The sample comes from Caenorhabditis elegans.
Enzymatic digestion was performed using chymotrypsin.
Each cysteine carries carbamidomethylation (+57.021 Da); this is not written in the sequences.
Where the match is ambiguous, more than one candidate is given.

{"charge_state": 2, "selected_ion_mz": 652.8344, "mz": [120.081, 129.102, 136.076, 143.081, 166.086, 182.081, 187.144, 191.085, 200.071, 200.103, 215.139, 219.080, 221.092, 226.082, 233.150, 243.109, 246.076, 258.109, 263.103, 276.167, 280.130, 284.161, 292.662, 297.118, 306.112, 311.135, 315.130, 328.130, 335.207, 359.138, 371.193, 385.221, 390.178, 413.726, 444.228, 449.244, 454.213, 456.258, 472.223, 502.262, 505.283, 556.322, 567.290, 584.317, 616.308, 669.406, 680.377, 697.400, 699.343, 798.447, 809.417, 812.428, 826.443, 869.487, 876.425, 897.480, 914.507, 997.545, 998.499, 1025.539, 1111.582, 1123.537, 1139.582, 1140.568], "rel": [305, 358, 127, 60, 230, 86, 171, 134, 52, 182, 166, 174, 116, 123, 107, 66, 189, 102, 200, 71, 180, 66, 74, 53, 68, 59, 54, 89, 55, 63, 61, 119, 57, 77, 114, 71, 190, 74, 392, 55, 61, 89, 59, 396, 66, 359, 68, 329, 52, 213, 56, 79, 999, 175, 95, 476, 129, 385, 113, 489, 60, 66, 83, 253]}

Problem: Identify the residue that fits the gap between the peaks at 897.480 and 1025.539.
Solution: The separation is 128.059, consistent with glutamine (Q) at residue mass 128.059.

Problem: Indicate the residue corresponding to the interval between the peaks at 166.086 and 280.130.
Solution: Measured gap 114.044 versus residue mass 114.043: a match to asparagine (N).

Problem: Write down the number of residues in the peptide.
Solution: Peptide length = 11 residues.

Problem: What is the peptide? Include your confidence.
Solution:
- VERAQIEAQNF (prob. 99%)

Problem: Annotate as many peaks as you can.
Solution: 120.081 is immonium F, 166.086 is y1, 200.103 is internal AQ, 243.109 is internal QN, 263.103 is y2-NH3, 280.130 is y2, 292.662 is b5(2+), 371.193 is internal QIE, 385.221 is b3, 390.178 is y3-H2O, 413.726 is b7(2+), 449.244 is b8(2+), 456.258 is b4, 556.322 is a5, 567.290 is b5-NH3, 584.317 is b5, 669.406 is a6, 680.377 is b6-NH3, 697.400 is b6, 798.447 is a7, 809.417 is b7-NH3, 826.443 is b7, 869.487 is a8, 897.480 is b8, 997.545 is a9, 1025.539 is b9, 1111.582 is a10, 1139.582 is b10

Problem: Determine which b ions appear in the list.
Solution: b3, b4, b5, b6, b7, b8, b9 and b10.

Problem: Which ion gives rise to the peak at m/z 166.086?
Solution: m/z 166.086 is due to y1, that is, the last residue (F), charge 1+.

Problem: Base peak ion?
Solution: The ion b7 gives the peak at m/z 826.443; it corresponds to the first 7 residues (VERAQIE), charge 1+.

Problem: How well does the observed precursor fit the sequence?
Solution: Theoretical m/z 652.8333; mass error +1.7 ppm.